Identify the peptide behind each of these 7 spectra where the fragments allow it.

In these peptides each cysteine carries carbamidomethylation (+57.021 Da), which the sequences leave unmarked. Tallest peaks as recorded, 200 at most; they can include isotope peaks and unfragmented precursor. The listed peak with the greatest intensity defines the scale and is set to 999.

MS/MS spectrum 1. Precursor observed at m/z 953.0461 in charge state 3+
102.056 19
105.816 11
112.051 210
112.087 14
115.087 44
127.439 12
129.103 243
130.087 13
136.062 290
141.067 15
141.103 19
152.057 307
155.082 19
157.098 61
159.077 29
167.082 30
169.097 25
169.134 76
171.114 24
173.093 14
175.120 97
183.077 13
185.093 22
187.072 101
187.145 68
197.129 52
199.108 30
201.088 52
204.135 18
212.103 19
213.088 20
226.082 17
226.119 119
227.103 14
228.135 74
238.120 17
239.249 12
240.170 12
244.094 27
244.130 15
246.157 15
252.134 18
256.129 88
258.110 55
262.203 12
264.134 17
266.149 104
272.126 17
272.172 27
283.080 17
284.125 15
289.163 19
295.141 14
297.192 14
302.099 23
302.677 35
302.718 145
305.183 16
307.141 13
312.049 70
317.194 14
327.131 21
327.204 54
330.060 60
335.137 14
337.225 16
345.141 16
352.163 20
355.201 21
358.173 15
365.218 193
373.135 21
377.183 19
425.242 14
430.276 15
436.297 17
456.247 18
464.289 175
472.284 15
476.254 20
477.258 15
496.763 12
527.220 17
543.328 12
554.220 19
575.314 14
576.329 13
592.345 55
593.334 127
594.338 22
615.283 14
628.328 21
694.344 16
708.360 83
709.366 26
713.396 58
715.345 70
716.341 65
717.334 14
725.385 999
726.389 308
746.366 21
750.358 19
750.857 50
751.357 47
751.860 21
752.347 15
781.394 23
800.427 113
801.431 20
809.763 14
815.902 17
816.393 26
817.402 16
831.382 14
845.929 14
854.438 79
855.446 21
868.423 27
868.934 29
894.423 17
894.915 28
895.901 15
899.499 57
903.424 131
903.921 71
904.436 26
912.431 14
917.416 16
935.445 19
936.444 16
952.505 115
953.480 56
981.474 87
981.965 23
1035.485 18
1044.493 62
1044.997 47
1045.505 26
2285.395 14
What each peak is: 175.12 = y1 +R, 246.16 = y2 +A, 317.19 = y3 +A, 430.28 = y4 +I, 713.40 = y7 +GPE, 800.43 = y8 +S, 899.50 = y9 +V, 917.42 = y19(2+), 187.07 = b2 +AD, 244.09 = b3 +G, 373.14 = b4 +E, 781.39 = y17-98(2+), 868.42 = y19-98(2+), 981.47 = y21-98(2+), 226.08 = b3-18, 159.08 = a2, 345.14 = a4, 102.06 = imm E, 112.09 = imm R-17, 801.43 = y8 M+1
Putative IDs:
1. ADGEAEGS[+79.9663]PESSASGSGPS[+79.9663]HVSGPEIAAR at M+1 (30%)
2. ADGEAEGS[+79.9663]PESSASGS[+79.9663]GPSHVSGPEIAAR at M+1 (30%)
3. ADGEAEGS[+79.9663]PESSAS[+79.9663]GSGPSHVSGPEIAAR at M+1 (25%)

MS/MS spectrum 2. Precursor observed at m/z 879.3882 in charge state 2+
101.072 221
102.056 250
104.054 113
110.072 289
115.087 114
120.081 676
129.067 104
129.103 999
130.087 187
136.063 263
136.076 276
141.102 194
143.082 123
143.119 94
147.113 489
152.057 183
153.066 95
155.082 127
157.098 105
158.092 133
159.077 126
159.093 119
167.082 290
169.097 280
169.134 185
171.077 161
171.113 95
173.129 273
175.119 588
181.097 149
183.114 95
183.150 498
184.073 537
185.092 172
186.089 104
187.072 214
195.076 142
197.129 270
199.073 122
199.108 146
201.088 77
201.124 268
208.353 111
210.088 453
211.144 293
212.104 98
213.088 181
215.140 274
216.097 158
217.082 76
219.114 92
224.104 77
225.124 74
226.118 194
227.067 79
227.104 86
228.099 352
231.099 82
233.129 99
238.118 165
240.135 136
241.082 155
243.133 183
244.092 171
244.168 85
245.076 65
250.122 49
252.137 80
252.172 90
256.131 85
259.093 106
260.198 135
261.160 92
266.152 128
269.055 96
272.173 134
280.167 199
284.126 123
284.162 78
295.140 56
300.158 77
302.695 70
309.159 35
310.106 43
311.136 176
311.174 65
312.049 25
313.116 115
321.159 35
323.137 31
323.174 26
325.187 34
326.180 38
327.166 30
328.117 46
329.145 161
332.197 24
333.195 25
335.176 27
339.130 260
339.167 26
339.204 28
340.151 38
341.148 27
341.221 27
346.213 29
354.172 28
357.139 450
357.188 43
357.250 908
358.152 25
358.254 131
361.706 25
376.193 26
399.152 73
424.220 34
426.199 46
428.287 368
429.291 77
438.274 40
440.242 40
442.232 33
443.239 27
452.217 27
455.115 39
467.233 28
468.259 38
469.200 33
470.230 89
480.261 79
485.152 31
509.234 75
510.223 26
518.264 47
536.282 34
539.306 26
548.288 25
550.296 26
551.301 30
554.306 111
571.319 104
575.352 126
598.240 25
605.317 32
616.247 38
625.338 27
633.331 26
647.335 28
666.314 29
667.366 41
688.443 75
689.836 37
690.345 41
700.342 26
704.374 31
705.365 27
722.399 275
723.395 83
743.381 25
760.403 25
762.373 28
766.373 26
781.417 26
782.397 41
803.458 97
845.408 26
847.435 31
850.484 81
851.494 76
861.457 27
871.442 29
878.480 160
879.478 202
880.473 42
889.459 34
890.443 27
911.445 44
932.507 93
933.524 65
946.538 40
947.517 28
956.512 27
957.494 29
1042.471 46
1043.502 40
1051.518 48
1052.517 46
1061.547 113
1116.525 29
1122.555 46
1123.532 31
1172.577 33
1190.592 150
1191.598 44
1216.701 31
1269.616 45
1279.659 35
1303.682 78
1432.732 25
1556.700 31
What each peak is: 147.11 = y1 +K, 260.20 = y2 +L, 357.25 = y3 +P, 428.29 = y4 +A, 575.35 = y5 +F, 688.44 = y6 +L, 803.46 = y7 +D, 932.51 = y8 +E, 1061.55 = y9 +E, 1190.59 = y10 +E, 1303.68 = y11 +I, 1432.73 = y12 +E, 269.06 = b2 +S[+79.9663]T, 455.12 = b4 +GE, 129.10 = y1-18, 130.09 = y1-17, 1172.58 = y10-18, 171.08 = b2-98, 228.10 = b3-98, 357.14 = b4-98, 470.23 = b5-98, 300.16 = internal-GEI, 332.20 = internal-LFA, 102.06 = imm E, 120.08 = imm F, 358.25 = y3 M+1, 429.29 = y4 M+1, 1191.60 = y10 M+1
Putative IDs:
1. S[+79.9663]TGEIEEEDLFAPLK (70%)
2. ST[+79.9663]GEIEEEDLFAPLK (20%)

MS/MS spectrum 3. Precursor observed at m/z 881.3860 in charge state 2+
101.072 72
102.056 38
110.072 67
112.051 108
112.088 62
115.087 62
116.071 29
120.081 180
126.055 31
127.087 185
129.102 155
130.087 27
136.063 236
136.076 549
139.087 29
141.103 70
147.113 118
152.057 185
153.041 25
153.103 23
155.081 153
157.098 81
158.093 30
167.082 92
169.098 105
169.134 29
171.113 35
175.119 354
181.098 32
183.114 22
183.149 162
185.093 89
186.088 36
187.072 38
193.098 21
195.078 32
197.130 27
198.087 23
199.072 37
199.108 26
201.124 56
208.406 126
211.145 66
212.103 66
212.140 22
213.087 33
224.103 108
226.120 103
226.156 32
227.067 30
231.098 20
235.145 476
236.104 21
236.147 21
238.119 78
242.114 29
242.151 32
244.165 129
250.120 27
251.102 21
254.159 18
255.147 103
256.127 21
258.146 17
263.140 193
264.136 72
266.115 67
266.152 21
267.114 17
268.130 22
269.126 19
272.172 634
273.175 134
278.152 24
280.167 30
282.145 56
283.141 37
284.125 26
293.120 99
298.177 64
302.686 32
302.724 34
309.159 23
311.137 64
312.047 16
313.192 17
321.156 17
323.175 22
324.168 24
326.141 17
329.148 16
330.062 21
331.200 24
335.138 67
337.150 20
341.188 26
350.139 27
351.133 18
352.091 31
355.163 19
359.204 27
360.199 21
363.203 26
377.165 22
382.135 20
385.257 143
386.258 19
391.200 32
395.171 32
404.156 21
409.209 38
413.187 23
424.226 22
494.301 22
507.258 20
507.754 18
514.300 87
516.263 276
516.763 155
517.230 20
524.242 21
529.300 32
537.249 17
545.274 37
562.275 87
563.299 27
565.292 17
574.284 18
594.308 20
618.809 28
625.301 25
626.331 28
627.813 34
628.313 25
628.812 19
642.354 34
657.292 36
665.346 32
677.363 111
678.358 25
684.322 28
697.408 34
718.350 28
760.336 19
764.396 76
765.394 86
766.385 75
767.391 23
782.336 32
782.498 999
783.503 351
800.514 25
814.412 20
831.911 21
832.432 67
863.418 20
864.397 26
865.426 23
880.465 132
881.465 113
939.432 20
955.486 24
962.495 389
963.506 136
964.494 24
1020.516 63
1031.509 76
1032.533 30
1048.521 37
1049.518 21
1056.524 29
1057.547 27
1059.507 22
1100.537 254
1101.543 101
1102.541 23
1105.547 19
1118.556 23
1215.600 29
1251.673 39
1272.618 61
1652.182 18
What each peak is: 175.12 = y1 +R, 272.17 = y2 +P, 385.26 = y3 +I, 514.30 = y4 +E, 677.36 = y5 +Y, 764.40 = y6 +S, 962.50 = y8 +PT, 657.29 = y11(2+) +PSS[+79.9663], 263.14 = b2 +VY, 158.09 = y1-17, 255.15 = y2-17, 1031.51 = y9-98, 516.26 = y9-98(2+), 1118.56 = y10-98, 1215.60 = y11-98, 1272.62 = y12-98, 235.15 = a2, 224.10 = internal-GPS-18, 242.11 = internal-GPS, 266.12 = internal-EGP-18, 284.13 = internal-EGP, 352.09 = internal-PSS[+79.9663], 102.06 = imm E, 112.09 = imm R-17, 136.08 = imm Y, 236.15 = a2 M+1, 273.18 = y2 M+1, 386.26 = y3 M+1, 516.76 = y9-98(2+) M+1, 963.51 = y8 M+1
Putative IDs:
1. VYEGPSS[+79.9663]PTSYEIPR (98%)

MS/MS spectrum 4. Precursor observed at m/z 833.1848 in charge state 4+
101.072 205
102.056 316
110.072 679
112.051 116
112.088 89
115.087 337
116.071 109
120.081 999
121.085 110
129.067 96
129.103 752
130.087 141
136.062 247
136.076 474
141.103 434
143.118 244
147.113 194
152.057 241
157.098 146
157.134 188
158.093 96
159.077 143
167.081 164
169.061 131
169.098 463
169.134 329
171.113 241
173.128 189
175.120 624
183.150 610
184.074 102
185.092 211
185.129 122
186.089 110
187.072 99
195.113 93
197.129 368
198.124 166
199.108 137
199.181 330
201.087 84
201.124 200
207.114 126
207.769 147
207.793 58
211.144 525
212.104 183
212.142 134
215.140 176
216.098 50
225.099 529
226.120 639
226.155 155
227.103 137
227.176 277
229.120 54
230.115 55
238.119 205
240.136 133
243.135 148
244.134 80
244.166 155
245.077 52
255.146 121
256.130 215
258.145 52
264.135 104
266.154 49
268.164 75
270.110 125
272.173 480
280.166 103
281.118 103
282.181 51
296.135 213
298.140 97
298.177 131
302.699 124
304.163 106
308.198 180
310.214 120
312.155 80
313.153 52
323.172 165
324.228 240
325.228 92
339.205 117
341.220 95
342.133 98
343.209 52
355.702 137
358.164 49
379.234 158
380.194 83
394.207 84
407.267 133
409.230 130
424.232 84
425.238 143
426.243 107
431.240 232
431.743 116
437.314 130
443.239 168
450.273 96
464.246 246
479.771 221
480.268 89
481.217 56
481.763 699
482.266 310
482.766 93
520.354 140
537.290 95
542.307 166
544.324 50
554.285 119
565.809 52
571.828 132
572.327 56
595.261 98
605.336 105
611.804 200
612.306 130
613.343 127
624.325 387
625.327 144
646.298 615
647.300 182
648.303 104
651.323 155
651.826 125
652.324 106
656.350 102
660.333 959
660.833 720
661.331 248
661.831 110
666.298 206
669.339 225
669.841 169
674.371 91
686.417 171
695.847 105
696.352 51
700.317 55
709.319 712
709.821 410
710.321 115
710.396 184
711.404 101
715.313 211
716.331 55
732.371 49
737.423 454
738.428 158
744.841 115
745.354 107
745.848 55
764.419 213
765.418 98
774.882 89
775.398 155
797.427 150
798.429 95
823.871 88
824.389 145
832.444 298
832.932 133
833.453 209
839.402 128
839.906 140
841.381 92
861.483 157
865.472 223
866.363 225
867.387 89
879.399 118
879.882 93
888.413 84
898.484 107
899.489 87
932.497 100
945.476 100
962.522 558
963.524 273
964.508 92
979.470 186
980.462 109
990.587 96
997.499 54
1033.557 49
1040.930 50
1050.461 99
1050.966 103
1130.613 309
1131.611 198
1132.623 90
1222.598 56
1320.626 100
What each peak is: 175.12 = y1 +R, 304.16 = y2 +E, 646.30 = y5 +PMN, 709.32 = y12(2+), 744.84 = y13(2+) +A, 823.87 = y15(2+) +SA, 227.18 = b2 +LL, 324.23 = b3 +P, 437.31 = b4 +L, 990.59 = b9, 158.09 = y1-17, 715.31 = y6-98, 358.16 = y6-98(2+), 997.50 = y9-98, 1222.60 = y11-98, 611.80 = y11-98(2+), 660.33 = y12-98(2+), 700.32 = y12-18(2+), 695.85 = y13-98(2+), 774.88 = y15-98(2+), 839.40 = y16-98(2+), 879.40 = y16-18(2+), 879.88 = y16-17(2+), 199.18 = a2, 101.07 = imm Q, 102.06 = imm E, 112.09 = imm R-17, 325.23 = b3 M+1, 612.31 = y11-98(2+) M+1, 647.30 = y5 M+1, 648.30 = y5 M+2, 660.83 = y12-98(2+) M+1, 661.33 = y12-98(2+) M+2, 661.83 = y12-98(2+) M+3, 696.35 = y13-98(2+) M+1, 709.82 = y12(2+) M+1, 710.32 = y12(2+) M+2, 839.91 = y16-98(2+) M+1
Putative IDs:
1. LLPLPVIDEPPLAAIESAAPPQGPKS[+79.9663]PMNER at M+2 (90%)

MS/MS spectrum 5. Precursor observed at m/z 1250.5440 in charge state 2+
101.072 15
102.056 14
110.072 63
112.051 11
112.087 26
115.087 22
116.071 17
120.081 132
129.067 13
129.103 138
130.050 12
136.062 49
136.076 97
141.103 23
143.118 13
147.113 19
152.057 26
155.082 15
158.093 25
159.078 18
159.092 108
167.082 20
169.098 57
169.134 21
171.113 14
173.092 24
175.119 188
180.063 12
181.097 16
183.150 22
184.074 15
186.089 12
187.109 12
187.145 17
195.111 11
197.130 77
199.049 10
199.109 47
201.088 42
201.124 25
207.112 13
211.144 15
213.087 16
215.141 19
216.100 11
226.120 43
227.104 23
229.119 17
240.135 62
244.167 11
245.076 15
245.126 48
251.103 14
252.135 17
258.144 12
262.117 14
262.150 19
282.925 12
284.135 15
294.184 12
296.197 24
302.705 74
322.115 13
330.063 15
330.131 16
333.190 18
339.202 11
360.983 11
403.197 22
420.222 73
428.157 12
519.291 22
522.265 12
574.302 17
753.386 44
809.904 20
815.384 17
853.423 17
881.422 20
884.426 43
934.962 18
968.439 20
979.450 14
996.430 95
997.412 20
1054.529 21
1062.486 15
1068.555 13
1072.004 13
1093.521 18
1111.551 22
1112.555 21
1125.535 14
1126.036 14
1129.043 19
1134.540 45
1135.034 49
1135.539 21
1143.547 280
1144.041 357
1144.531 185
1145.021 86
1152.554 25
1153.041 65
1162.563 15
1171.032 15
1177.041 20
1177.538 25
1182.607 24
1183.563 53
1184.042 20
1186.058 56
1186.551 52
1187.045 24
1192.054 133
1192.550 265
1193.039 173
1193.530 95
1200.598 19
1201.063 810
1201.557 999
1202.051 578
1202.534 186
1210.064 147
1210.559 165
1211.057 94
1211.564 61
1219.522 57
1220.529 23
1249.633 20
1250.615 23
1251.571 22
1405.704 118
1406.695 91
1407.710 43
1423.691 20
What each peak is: 175.12 = y1 +R, 262.15 = y2 +S, 333.19 = y3 +A, 420.22 = y4 +S, 519.29 = y5 +V, 753.39 = y7 +SF, 884.43 = y8 +M, 1054.53 = y10 +GL, 1111.55 = y11 +G, 1182.61 = y12 +A, 1192.55 = y23(2+), 996.43 = b9, 158.09 = y1-17, 245.13 = y2-17, 403.20 = y4-17, 1405.70 = y15-98, 809.90 = y17-98(2+), 853.42 = y18-98(2+), 934.96 = y19-98(2+), 1143.55 = y23-98(2+), 428.16 = b4-18, 1219.52 = b12-98, 1201.06 = precursor-98(2+), 101.07 = internal-AG-28, 129.07 = internal-AG, 143.12 = internal-GL-28, 155.08 = internal-PG, 159.08 = internal-SA, 169.10 = internal-VS-18, 171.11 = internal-GL, 186.09 = internal-AGG, 187.11 = internal-VS, 240.14 = internal-VSA-18, 251.10 = internal-SY, 258.14 = internal-VSA, 112.09 = imm R-17, 120.08 = imm F, 136.08 = imm Y, 159.09 = imm W, 1112.56 = y11 M+1, 1144.04 = y23-98(2+) M+1, 1201.56 = precursor-98(2+) M+1, 1202.05 = precursor-98(2+) M+2, 1220.53 = b12-98 M+1
Putative IDs:
1. DGSWSYSGRPGS[+79.9663]AGGLMSFVSASR at M+1 (98%)

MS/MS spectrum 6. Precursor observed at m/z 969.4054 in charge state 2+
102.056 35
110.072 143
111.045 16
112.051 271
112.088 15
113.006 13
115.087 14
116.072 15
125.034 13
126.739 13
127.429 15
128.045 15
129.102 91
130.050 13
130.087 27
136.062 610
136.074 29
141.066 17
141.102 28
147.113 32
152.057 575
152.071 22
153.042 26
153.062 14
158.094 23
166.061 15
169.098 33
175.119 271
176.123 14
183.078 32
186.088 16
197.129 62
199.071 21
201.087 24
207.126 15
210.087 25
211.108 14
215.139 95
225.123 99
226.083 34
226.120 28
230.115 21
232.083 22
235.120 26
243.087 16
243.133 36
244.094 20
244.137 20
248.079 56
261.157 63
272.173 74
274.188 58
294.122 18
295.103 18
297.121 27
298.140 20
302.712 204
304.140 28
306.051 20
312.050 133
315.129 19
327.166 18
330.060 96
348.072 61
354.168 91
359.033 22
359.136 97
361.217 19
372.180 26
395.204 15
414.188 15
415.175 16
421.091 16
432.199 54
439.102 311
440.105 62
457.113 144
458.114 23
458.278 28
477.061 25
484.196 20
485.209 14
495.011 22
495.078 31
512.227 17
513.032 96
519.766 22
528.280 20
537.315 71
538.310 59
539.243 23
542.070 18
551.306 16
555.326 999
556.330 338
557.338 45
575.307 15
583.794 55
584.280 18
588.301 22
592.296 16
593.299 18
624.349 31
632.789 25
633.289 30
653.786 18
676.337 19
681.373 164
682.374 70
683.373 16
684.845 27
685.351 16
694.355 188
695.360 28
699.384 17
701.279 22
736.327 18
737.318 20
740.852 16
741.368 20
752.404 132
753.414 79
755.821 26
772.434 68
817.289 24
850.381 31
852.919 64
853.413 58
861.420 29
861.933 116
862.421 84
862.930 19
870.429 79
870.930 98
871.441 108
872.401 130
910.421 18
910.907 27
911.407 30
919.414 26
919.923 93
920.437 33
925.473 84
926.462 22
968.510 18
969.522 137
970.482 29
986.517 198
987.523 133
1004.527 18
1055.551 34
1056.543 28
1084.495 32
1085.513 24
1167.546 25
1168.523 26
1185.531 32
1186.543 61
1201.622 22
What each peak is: 175.12 = y1 +R, 274.19 = y2 +V, 361.22 = y3 +S, 458.28 = y4 +P, 555.33 = y5 +P, 850.38 = y8 +AGS[+79.9663], 1084.50 = y10 +PH, 243.13 = b2 +EL, 372.18 = b3 +E, 158.09 = y1-17, 537.32 = y5-18, 624.35 = y6-98, 681.37 = y7-98, 752.40 = y8-98, 986.52 = y10-98, 225.12 = b2-18, 354.17 = b3-18, 539.24 = b5-18, 102.06 = a1, 215.14 = a2, 919.41 = precursor-98(2+), 297.12 = internal-EAN-18, 315.13 = internal-EAN, 110.07 = imm H, 112.09 = imm R-17, 176.12 = y1 M+1, 556.33 = y5 M+1, 557.34 = y5 M+2, 682.37 = y7-98 M+1, 683.37 = y7-98 M+2, 753.41 = y8-98 M+1, 919.92 = precursor-98(2+) M+1, 987.52 = y10-98 M+1
Putative IDs:
1. ELEANQS[+79.9663]PHAGS[+79.9663]PPSVR at M+2 (99%)

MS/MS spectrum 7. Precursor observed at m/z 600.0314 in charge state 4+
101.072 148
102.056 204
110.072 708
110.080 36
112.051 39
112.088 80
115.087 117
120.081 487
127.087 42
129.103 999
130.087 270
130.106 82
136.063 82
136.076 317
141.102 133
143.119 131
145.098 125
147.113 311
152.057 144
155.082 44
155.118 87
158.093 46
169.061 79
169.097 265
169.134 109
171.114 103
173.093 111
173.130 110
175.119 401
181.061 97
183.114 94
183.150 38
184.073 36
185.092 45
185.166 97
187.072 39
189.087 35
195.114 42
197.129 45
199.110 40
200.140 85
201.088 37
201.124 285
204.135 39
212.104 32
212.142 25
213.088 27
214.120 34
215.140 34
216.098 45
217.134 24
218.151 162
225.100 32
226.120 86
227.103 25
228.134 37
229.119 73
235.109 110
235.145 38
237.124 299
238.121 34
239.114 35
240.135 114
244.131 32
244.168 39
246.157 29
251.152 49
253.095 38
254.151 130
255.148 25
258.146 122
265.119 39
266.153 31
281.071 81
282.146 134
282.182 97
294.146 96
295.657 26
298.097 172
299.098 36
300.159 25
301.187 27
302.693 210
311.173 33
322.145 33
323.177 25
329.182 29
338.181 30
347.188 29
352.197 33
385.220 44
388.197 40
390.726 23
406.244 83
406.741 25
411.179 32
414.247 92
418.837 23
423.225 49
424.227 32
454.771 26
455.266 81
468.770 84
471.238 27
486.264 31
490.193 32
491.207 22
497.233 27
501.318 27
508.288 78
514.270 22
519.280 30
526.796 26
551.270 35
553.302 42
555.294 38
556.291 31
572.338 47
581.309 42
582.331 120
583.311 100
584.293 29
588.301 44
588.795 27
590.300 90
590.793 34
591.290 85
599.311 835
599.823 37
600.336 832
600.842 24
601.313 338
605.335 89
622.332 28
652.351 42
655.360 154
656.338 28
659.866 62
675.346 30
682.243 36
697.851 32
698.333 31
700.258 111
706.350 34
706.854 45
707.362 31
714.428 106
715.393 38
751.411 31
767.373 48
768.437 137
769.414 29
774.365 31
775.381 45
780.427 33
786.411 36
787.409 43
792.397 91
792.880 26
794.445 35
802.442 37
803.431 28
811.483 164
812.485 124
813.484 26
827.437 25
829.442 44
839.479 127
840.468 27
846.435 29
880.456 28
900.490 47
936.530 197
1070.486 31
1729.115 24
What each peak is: 147.11 = y1 +K, 218.15 = y2 +A, 347.19 = y3 +E, 802.44 = y7, 526.80 = y9(2+) +HL, 706.35 = y12(2+) +EDD, 471.24 = y12(3+), 792.40 = y14(2+) +TA, 700.26 = b6, 129.10 = y1-18, 130.09 = y1-17, 200.14 = y2-18, 201.12 = y2-17, 329.18 = y3-18, 656.34 = y6-18, 212.14 = b2-18, 682.24 = b6-18, 101.07 = imm Q, 102.06 = imm E, 110.07 = imm H, 130.11 = y1-18 M+1, 706.85 = y12(2+) M+1, 707.36 = y12(2+) M+2
Putative IDs:
1. KTTS[+79.9663]DSLTAEDDHLKQQAEAK at M+1 (15%)
2. KT[+79.9663]TSDSLTAEDDHLKQQAEAK at M+1 (10%)
3. KTTSDS[+79.9663]LTAEDDHLKQQAEAK at M+1 (5%)
4. KTT[+79.9663]SDSLTAEDDHLKQQAEAK at M+1 (5%)

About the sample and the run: Origin (species): Neurospora crassa. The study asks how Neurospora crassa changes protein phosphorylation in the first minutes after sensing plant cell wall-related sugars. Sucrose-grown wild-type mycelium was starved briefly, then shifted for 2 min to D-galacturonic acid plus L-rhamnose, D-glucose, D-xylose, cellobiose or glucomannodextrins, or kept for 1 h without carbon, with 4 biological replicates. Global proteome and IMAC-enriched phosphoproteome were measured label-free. The digesting enzyme was trypsin. The mass spectrometer was Q Exactive.